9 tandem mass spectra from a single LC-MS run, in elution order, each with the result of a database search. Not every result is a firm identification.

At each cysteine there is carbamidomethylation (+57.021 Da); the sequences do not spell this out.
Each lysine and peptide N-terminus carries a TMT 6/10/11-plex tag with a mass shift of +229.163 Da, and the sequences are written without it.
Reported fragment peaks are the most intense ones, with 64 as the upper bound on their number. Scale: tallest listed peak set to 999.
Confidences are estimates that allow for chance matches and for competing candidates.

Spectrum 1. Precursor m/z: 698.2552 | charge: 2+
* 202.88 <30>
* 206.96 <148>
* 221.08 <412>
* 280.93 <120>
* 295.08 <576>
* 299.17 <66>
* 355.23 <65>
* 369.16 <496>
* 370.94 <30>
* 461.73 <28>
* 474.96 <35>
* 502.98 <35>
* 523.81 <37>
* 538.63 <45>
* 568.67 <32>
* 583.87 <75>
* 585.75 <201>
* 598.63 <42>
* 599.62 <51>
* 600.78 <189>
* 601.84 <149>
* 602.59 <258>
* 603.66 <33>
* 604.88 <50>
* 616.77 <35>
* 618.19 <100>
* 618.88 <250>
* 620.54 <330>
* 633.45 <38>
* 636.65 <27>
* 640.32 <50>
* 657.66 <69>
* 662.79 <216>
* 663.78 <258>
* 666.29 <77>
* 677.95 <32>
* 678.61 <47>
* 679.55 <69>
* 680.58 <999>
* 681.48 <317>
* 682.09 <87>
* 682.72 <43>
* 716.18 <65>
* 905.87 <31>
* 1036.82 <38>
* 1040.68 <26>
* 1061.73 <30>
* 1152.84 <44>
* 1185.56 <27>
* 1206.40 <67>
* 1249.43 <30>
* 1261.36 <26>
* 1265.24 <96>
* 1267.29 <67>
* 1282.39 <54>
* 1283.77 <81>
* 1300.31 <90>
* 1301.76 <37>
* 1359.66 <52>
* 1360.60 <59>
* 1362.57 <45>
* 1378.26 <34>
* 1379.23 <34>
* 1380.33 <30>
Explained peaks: -
Rank 1: unidentified
Neutral mass: 1394.496 Da

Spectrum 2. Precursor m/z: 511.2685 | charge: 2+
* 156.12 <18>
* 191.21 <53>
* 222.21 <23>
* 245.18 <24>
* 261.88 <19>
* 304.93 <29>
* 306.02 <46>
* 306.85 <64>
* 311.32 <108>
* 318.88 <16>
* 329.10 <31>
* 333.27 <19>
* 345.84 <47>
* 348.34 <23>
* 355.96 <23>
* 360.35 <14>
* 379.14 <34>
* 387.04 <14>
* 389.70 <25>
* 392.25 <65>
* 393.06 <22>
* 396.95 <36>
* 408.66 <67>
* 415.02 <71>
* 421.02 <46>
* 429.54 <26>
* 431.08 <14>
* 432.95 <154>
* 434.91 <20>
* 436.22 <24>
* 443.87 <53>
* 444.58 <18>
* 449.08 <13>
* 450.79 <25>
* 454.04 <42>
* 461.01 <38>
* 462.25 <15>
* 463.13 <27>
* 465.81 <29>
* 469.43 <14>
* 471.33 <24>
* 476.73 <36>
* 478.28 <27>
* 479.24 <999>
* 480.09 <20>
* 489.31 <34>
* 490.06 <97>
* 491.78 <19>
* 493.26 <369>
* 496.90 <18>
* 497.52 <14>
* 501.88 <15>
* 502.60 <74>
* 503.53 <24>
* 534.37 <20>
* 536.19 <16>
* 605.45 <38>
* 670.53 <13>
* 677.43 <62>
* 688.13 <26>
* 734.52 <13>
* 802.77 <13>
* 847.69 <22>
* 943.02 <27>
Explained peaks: -
Rank 1: no peptide assigned
Neutral mass: 1020.522 Da

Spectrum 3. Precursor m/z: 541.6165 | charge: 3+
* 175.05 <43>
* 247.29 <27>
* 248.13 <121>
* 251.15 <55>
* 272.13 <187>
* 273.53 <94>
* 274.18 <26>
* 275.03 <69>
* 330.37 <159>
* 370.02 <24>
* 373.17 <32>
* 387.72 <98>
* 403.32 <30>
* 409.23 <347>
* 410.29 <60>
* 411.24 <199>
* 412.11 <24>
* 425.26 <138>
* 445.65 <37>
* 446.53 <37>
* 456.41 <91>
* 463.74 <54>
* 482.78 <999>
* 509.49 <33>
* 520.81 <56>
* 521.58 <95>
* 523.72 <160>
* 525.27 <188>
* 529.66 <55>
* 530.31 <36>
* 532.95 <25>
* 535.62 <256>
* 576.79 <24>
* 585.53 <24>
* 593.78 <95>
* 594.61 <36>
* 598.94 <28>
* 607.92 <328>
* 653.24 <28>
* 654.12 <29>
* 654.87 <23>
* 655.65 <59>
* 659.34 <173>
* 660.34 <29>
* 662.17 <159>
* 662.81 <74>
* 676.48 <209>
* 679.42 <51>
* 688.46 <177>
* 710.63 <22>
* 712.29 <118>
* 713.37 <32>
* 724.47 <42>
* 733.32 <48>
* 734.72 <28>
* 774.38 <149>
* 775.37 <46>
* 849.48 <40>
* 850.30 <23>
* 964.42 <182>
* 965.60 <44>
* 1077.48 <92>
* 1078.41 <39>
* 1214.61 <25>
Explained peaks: -
Rank 1: no reliable match
Neutral mass: 1621.828 Da

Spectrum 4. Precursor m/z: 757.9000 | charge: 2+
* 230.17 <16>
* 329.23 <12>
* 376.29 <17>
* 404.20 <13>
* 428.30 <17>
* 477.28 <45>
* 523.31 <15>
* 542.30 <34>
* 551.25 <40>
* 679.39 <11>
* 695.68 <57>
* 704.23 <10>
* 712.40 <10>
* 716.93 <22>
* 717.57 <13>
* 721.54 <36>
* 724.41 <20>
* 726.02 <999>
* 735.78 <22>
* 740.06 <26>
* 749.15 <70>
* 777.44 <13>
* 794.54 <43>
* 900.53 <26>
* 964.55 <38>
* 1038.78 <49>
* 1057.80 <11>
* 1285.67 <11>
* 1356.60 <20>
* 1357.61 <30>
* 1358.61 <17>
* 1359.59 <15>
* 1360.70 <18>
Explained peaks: y6 (964.55) | b3 (551.25) | b5 (777.44) | y4-NH3 (721.54) | prec-H2O²⁺ (749.15)
Rank 1: SSFPETM(+15.99)NK (90%)
Mods: oxidation on M7
Molecular formula: C60[13C]8H109N13[15N]2O21S
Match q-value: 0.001
Neutral mass: 1513.785 Da

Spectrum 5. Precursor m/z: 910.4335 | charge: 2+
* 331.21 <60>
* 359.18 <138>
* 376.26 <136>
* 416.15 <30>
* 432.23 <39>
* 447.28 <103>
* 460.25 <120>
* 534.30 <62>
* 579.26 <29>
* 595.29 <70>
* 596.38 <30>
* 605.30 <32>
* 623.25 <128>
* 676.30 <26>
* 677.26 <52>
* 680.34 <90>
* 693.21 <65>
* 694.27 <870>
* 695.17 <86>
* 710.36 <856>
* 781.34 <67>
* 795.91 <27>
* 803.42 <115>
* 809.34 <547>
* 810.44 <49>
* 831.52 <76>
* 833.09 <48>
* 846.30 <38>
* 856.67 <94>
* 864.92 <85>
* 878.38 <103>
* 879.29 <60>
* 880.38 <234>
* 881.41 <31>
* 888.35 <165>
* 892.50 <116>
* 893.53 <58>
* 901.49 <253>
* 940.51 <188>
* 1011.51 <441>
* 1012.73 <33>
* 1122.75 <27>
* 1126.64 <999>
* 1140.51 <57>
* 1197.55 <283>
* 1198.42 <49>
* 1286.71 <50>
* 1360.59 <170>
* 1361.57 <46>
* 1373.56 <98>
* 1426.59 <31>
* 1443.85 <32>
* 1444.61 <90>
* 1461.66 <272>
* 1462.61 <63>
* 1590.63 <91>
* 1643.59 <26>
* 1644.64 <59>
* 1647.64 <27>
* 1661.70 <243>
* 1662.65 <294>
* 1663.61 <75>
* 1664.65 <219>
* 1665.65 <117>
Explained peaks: -
Rank 1: none found
Neutral mass: 1818.852 Da

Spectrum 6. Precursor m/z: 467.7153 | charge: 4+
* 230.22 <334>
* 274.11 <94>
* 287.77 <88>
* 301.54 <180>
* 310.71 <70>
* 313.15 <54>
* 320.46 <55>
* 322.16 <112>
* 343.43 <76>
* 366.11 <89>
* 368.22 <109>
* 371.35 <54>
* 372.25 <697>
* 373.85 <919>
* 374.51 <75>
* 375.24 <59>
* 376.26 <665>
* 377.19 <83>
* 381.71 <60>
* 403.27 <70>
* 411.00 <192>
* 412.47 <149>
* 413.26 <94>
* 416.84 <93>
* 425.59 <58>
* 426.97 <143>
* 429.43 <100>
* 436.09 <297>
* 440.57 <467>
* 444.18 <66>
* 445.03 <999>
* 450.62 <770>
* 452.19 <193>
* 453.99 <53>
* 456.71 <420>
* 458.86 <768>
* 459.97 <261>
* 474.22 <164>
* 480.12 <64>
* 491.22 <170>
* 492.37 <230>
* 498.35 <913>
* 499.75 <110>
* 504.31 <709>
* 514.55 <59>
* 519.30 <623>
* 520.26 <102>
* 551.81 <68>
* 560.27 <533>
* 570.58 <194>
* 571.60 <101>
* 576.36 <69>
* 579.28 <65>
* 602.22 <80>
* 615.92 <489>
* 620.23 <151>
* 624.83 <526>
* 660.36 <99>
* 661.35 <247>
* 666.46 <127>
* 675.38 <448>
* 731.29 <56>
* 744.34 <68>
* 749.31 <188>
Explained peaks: -
Rank 1: not identified
Neutral mass: 1866.832 Da

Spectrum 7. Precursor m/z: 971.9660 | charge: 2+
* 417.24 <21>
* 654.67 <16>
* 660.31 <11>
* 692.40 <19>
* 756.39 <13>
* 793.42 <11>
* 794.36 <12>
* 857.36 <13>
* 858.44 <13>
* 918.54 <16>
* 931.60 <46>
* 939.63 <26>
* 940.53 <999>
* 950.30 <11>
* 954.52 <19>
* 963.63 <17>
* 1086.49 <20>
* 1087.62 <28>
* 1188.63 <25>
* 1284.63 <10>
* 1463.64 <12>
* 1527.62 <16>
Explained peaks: y3 (417.24) | y5 (660.31) | b5 (857.36)
Rank 1: SM(+15.99)YETPSLEQDLER (90%)
Mods: oxidation on M2
Molecular formula: C79[13C]4H132N19[15N]O31S
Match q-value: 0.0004
Neutral mass: 1941.917 Da

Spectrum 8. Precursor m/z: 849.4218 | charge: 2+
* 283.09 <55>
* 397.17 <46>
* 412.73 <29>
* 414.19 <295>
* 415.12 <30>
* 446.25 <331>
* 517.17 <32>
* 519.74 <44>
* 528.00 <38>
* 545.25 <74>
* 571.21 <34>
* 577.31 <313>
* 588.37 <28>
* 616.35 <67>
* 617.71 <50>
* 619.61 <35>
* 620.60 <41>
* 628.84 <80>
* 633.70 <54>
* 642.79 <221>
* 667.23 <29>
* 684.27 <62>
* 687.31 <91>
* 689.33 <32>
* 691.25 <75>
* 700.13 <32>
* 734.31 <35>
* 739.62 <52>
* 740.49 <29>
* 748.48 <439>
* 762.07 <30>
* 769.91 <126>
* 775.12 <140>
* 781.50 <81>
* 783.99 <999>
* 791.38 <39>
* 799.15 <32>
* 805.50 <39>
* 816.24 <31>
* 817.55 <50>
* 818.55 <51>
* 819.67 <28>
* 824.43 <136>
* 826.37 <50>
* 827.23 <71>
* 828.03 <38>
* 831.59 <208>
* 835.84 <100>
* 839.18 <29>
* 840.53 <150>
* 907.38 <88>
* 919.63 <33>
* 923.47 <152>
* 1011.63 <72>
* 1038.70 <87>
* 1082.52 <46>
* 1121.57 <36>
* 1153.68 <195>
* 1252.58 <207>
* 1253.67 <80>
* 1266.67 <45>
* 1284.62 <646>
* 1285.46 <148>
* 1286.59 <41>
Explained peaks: -
Rank 1: none found
Neutral mass: 1696.829 Da

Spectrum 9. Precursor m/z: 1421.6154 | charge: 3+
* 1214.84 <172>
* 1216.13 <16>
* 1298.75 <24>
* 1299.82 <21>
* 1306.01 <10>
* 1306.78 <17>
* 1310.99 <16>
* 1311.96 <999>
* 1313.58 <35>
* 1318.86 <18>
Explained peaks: -
Rank 1: no confident match
Neutral mass: 4261.824 Da

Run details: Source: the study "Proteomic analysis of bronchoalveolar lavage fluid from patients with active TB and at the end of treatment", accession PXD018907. The sample comes from Homo sapiens. Recorded for this sample: material: bronchoalveolar lavage fluid supernatant; mixed groups: active TB pretreatment and end of treatment in one TMT set; extract: albumin and IgG depleted, C18 StageTip fractionated peptides; fraction: fraction 2. Proteolysis was carried out with trypsin. Run on Orbitrap Fusion Lumos, fragmented with CID. The fragment scans are low resolution (about ±0.5 m/z).